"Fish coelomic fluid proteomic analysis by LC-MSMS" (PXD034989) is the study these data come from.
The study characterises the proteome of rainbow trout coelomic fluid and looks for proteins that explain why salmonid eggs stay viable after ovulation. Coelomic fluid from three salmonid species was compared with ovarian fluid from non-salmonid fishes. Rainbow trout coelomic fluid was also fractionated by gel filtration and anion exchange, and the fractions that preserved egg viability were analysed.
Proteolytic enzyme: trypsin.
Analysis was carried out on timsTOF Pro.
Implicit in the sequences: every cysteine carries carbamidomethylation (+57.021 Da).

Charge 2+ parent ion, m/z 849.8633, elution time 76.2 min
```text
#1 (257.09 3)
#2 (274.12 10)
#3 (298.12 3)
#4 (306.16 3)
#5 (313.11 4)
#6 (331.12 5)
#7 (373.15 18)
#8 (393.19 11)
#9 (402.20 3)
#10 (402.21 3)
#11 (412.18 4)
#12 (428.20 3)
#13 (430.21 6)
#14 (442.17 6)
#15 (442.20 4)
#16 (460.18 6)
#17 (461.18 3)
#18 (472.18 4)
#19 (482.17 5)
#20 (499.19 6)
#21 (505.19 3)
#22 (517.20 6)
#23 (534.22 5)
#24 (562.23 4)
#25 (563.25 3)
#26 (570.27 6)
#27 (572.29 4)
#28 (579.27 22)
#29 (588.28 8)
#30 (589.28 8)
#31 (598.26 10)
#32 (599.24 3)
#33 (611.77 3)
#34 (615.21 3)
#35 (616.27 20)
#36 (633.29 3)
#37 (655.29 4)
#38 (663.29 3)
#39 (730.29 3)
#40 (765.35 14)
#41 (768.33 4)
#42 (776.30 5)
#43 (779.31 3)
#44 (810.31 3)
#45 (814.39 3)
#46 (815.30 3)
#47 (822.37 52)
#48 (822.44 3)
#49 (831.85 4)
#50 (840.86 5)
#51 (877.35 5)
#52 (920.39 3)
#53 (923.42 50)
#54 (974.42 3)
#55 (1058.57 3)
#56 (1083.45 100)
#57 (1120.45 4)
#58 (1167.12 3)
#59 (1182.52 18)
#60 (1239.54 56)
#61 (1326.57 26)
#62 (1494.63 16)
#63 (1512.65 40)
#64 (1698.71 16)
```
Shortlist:
- GEWSGVCTGWWSMR (confidence 99%)
Elemental formula: C75H103N21O21S2 | Calculated monoisotopic mass: 1697.7079 Da | Error: +2.5 ppm | Matched intensity: 79% | Observed mass: 1697.712 Da
Identified fragments: 274.12 int(WS), 306.16 y2, 373.15 b3, 393.19 y3, 430.21 int(WSGV), 460.18 b4, 499.19 b5-18, 517.20 b5, 579.27 y4, 588.28 a6, 598.26 b6-18, 616.27 b6, 765.35 y5, 776.30 b7, 822.37 y6, 840.86 precursor-18^2, 877.35 b8, 923.42 y7, 1083.45 y8, 1120.45 b10, 1182.52 y9, 1239.54 y10, 1326.57 y11, 1494.63 y12-18, 1512.65 y12, 1698.71 precursor